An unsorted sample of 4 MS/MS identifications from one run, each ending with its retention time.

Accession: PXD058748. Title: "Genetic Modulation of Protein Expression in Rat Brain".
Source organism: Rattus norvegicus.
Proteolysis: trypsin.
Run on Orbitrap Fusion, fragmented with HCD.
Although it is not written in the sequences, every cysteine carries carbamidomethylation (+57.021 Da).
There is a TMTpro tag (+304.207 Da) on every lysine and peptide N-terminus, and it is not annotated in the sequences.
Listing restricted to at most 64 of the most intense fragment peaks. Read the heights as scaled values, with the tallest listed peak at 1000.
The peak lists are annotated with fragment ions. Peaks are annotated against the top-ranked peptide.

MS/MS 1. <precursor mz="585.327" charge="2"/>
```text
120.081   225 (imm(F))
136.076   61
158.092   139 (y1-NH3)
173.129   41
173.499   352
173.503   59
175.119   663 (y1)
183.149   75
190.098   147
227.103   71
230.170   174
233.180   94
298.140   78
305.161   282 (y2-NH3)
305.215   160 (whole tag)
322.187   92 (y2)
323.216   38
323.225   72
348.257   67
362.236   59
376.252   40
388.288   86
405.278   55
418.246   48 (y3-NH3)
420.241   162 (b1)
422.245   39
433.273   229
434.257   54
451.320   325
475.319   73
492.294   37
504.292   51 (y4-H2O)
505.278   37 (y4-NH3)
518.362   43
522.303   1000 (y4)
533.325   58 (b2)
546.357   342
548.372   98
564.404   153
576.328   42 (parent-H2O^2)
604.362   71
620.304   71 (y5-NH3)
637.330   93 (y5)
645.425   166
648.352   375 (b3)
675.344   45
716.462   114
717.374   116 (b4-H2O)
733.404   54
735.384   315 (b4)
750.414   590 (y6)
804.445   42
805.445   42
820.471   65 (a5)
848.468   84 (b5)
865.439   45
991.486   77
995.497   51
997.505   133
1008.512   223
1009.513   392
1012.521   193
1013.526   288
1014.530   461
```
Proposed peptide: DLDSIFR (99%)
Retention time: 73.0 min

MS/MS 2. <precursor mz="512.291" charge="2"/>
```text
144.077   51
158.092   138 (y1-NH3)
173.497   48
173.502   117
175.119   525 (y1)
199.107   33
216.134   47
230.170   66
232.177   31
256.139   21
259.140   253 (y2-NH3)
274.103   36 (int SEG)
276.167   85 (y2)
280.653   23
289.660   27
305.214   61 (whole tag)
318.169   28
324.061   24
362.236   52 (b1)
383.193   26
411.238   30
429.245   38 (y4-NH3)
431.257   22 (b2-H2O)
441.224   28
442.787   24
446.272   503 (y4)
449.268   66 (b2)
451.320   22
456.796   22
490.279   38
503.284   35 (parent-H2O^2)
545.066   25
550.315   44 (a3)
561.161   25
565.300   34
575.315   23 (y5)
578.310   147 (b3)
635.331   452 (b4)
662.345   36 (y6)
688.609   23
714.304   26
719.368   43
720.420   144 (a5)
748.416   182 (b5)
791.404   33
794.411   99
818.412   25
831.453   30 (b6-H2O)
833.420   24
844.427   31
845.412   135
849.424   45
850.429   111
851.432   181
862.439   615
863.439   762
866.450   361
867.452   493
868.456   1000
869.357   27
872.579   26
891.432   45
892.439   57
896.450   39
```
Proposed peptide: GSEGITR (98%)
Retention time: 13.4 min

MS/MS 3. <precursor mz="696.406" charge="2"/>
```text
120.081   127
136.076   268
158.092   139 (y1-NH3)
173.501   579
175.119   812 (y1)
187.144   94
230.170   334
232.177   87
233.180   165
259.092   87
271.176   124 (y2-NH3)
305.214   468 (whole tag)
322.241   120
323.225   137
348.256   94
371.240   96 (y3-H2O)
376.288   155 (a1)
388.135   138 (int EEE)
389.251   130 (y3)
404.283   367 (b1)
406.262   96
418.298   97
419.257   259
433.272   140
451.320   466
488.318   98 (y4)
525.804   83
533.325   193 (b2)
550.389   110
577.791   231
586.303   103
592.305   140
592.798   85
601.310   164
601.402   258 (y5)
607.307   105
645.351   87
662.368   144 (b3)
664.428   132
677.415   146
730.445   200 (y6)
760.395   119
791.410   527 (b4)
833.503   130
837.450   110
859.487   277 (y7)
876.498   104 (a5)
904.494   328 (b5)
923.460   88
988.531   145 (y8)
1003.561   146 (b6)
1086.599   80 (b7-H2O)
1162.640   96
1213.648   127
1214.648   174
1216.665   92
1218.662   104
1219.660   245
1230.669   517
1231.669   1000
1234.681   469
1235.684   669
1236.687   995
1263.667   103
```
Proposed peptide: VEEEIVTLR (99%)
Retention time: 66.4 min

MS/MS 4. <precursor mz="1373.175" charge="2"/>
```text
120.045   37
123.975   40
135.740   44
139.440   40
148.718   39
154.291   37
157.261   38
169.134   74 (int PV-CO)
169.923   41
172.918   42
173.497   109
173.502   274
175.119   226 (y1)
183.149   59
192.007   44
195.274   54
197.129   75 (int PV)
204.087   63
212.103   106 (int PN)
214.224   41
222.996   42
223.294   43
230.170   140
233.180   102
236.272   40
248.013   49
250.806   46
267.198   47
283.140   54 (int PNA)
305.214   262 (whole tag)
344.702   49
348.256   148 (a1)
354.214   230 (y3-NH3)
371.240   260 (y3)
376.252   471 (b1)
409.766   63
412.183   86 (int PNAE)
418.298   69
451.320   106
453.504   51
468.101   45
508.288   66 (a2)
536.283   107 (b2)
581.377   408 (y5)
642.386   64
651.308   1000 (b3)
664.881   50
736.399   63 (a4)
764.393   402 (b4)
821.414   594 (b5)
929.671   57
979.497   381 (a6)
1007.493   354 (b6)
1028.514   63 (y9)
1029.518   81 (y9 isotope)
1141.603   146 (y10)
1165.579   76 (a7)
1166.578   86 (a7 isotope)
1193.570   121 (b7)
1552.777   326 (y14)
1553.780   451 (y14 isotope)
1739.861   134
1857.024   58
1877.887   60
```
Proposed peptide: ACDLGWWPNAELTGCEPIPVR (99%)
Retention time: 94.1 min